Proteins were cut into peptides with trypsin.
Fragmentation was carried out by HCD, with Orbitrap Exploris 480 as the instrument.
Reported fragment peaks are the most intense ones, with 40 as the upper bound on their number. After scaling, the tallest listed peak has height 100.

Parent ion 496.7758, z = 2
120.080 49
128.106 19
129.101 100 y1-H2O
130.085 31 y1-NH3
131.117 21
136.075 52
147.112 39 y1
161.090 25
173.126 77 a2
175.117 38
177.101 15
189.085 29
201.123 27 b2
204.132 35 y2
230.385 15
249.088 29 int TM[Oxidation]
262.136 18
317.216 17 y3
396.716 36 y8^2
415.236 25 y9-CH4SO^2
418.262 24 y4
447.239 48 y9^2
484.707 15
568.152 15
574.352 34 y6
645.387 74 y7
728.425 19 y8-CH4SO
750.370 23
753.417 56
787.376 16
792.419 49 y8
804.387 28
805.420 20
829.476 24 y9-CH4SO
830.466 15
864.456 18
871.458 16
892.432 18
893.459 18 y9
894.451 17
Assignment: VTM[Oxidation]AGVTIGK [almost certain]
Mods: oxidation on M3
Elemental formula: C42H77N11O14S
Share of listed intensity explained: 57%
Backbone bonds with an ion: 8 of 9
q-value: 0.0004
Neutral mass: 991.537 Da